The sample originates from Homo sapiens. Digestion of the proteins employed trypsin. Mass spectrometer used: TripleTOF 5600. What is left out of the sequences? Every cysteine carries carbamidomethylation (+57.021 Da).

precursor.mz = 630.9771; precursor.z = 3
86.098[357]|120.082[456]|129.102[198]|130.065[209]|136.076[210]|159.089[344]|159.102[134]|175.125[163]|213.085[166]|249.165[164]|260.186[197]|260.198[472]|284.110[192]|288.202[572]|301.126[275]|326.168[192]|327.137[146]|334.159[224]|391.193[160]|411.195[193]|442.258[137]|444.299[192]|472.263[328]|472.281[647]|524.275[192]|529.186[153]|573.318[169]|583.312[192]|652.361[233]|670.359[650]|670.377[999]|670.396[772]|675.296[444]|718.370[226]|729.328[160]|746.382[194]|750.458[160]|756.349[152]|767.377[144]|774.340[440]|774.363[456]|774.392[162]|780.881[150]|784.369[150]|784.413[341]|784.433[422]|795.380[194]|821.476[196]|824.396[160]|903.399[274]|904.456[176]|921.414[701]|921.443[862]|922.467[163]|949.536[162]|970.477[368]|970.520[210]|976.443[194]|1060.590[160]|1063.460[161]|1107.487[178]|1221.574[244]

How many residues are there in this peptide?
The peptide is 16 residues long.

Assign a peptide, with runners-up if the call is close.
1) KTDNSEVFWNPTPDIK (secure, 99%)

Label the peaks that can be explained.
y2 = 260.198, y4 = 472.281, y5 = 573.318, y6 = 670.377, y7 = 784.413, b6 = 675.296, b7 = 774.363, b8 = 921.443, b10 = 1221.574, y1-H2O = 129.102, y6-H2O = 652.361, b7-H2O = 756.349, internal PTPDI = 524.275, imm(L/I) = 86.098, imm(F) = 120.082, imm(W) = 159.089

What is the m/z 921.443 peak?
m/z 921.443 is assigned as b8, that is, the first 8 residues (KTDNSEVF), charge 1+.